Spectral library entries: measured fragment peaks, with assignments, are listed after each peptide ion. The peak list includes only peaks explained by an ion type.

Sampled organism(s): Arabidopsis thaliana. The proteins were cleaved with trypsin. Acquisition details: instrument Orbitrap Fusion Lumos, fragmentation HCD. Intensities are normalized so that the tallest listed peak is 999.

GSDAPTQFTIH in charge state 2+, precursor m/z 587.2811
110.071 206 imm. H
120.081 516 imm. F
127.050 160 b2-H2O
145.061 179 b2
156.077 426 y1
242.077 852 b3-H2O
260.088 996 b3
269.161 149 y2
303.130 218 a4
313.115 127 b4-H2O
327.167 169 internal-PTQ
331.126 199 b4
370.209 172 y3
422.222 603 y7 2+
517.278 221 y4
575.285 168 internal-PTQFT
645.338 154 y5
688.370 128 internal-PTQFTI
746.383 314 y6
825.423 119 y7-H2O
843.439 999 y7
914.462 137 y8
Match confidence: very strong, 99%